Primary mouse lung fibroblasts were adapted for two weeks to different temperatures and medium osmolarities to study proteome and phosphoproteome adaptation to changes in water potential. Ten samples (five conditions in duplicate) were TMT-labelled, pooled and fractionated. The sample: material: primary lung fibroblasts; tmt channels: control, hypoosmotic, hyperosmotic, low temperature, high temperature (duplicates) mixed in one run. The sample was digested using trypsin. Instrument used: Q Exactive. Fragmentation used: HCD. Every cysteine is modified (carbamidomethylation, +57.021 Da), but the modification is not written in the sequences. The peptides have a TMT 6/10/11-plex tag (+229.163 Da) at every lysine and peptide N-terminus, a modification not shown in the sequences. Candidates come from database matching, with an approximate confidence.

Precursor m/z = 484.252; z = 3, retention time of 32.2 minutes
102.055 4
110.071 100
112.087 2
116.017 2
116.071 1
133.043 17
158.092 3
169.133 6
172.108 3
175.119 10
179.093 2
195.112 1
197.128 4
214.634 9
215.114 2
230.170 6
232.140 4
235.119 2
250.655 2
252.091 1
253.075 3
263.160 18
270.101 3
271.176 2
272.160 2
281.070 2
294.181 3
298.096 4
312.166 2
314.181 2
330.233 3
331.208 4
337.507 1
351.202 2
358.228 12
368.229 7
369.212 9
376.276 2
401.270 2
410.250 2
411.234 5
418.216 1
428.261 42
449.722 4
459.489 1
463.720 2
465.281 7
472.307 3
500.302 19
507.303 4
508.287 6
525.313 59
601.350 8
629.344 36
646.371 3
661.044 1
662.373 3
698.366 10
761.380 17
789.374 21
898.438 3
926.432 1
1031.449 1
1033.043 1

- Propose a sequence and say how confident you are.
  QAAECHPPVGR
Match probability: 99%
Also possible: none

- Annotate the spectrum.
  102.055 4 imm. E
110.071 100 imm. H
112.087 2 imm. R-NH3
116.017 2 ?
116.071 1 ?
133.043 17 imm. C(cam)
158.092 3 y1-NH3
169.133 6 int(PV-CO)
172.108 3 ?
175.119 10 y1
179.093 2 ?
195.112 1 int(PP)
197.128 4 int(PV)
214.634 9 y4^2
215.114 2 y2-NH3
230.170 6 whole tag
232.140 4 y2
235.119 2 int(HP)
250.655 2 ?
252.091 1 ?
253.075 3 ?
263.160 18 y5^2
270.101 3 int(CH-CO)
271.176 2 ?
272.160 2 ?
281.070 2 ?
294.181 3 int(PPV)
298.096 4 int(CH)
312.166 2 ?
314.181 2 y3-NH3
330.233 3 a1
331.208 4 y3
337.507 1 ?
351.202 2 int(PPVG)
358.228 12 b1
368.229 7 ?
369.212 9 ?
376.276 2 ?
401.270 2 a2
410.250 2 y4-H2O
411.234 5 y4-NH3
418.216 1 ?
428.261 42 y4
449.722 4 ?
459.489 1 ?
463.720 2 b6^2
465.281 7 ?
472.307 3 a3
500.302 19 b3
507.303 4 ?
508.287 6 y5-NH3
525.313 59 y5
601.350 8 a4
629.344 36 b4
646.371 3 ?
661.044 1 ?
662.373 3 y6
698.366 10 ?
761.380 17 a5
789.374 21 b5
898.438 3 a6
926.432 1 b6
1031.449 1 ?
1033.043 1 ?

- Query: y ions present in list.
  y1, y2, y3, y4, y5 and y6.

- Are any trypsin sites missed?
  No missed cleavages.